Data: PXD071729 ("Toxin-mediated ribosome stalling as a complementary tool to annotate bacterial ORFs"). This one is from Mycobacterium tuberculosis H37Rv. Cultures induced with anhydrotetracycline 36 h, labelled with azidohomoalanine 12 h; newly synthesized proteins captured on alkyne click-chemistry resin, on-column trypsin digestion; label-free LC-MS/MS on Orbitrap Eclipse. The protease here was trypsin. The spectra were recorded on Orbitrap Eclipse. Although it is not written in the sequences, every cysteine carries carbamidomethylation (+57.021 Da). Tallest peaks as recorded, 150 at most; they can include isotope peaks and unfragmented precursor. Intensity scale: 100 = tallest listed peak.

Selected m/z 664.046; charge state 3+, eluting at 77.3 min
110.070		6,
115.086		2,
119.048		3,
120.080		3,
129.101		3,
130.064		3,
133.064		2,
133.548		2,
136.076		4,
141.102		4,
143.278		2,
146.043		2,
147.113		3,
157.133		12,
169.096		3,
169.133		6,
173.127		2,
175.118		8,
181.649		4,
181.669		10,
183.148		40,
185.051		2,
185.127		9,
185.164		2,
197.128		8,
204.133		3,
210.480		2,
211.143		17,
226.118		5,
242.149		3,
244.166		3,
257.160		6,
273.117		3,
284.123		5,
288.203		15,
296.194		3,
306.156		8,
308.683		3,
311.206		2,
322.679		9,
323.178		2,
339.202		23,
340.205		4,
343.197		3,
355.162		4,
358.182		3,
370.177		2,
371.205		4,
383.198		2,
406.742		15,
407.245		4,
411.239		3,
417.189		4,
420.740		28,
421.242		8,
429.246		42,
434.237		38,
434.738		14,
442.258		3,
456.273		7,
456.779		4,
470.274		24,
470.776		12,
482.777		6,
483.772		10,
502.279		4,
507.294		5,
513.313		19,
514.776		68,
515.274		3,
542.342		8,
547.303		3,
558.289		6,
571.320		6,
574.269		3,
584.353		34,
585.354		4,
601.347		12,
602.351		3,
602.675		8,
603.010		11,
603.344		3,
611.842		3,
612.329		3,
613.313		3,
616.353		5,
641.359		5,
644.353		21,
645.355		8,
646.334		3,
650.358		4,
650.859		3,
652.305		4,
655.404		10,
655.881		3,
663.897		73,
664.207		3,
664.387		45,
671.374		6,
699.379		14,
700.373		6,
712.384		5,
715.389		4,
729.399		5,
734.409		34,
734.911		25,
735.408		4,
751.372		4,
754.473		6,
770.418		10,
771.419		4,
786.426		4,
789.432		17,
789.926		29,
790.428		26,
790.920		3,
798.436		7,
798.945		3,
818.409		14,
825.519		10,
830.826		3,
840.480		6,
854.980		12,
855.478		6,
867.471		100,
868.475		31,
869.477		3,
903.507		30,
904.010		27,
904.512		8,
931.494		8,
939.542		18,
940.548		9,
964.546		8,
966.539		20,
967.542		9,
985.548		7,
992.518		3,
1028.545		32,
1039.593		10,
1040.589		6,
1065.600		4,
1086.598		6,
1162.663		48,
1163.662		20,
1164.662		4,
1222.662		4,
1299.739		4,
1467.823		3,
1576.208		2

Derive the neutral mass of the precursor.
1989.116 Da, found by subtracting 1.00728 from the m/z and multiplying the difference by 3.

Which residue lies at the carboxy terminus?
R, that is, arginine.

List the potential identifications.
LAPIQPAHPVVPADAPGALR, 0.99

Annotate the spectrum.
- 110.07: immonium H
- 141.10: AP-CO internal
- 157.13: a2
- 169.10: AP internal
- 169.13: PV-CO internal
- 175.12: y1
- 183.15: PI-CO internal
- 185.13: b2
- 197.13: PV internal
- 211.14: PI internal
- 226.12: QP internal
- 257.16: y5 2+
- 284.12: PAD internal
- 288.20: y2
- 306.16: PAH internal
- 339.20: PIQ internal
- 340.21: PIQ internal M+1
- 355.16: PADA internal
- 434.24: y9 2+
- 434.74: y9 2+ M+1
- 483.77: y10 2+
- 502.28: PAHPV internal
- 507.29: PIQPA internal
- 513.31: y5
- 584.35: y6
- 585.35: y6 M+1
- 601.35: PAHPVV internal
- 602.35: PAHPVV internal M+1
- 602.68: y18 3+
- 603.01: y18 3+ M+1
- 603.34: y18 3+ M+2
- 641.36: y13-H2O 2+
- 644.35: PIQPAH internal
- 645.36: PIQPAH internal M+1
- 650.36: y13 2+
- 650.86: y13 2+ M+1
- 699.38: y7
- 734.41: y15 2+
- 734.91: y15 2+ M+1
- 735.41: y15 2+ M+2
- 770.42: y8
- 771.42: y8 M+1
- 789.43: y16-H2O 2+
- 789.93: y16-NH3 2+
- 790.43: y16-NH3 2+ M+1
- 798.44: y16 2+
- 798.95: y16 2+ M+1
- 854.98: y17 2+
- 855.48: y17 2+ M+1
- 867.47: y9
- 868.48: y9 M+1
- 869.48: y9 M+2
- 903.51: y18 2+
- 904.01: y18 2+ M+1
- 904.51: y18 2+ M+2
- 966.54: y10
- 967.54: y10 M+1
- 1065.60: y11
- 1162.66: y12
- 1163.66: y12 M+1
- 1164.66: y12 M+2
- 1467.82: y15
Probable second peptide in the scan: AGITCAVLIPQGK (2+, m/z 664.37): y1 147.11, y2 204.13, b3 242.15, b4 343.20, y4 429.25, b6 574.27, y8 825.52, y9 985.55, y10 1086.60